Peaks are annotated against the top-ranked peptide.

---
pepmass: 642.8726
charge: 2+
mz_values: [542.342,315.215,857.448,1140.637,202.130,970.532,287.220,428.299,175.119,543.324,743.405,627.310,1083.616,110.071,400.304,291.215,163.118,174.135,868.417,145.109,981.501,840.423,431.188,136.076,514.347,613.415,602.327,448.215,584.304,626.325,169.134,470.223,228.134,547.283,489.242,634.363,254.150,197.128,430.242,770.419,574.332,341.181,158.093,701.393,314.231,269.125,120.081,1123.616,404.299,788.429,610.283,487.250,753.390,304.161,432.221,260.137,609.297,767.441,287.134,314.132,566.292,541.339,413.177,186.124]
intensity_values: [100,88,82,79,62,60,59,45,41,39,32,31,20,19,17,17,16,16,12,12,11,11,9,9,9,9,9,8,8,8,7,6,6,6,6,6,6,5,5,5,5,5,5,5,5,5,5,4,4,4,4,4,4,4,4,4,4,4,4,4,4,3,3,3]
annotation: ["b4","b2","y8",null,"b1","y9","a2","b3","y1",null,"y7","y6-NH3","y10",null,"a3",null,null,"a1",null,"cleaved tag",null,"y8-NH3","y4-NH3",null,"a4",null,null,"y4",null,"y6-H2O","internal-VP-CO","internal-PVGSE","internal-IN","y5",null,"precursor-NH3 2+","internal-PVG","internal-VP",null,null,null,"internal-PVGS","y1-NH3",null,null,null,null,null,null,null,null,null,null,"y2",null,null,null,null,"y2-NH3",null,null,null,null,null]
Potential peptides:
#1 (+144.10)-GIINVPVGSER (0.99)
Modified residues: an iTRAQ 4-plex tag on the N-terminus; Chemical formula: C53[13C]3H97N16[15N]O17; Monoisotopic mass: 1283.7319 Da; Precursor error: -1.0 ppm; Explained intensity: 70%; Backbone bonds with an ion: 8 of 10; Protein: Golgi membrane protein 1 (Golm1, Q91XA2); Location: 367-377; Measured neutral mass: 1283.731 Da; Order not shown by the fragments: V5-P6, G8-S9

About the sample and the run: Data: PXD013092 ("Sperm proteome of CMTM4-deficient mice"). The biological source of the sample is Mus musculus. Sample details: material: sperm; itraq mix: Cmtm4 knockout and wild type. Protease used: trypsin. The mass spectrometer used for acquisition was Q Exactive.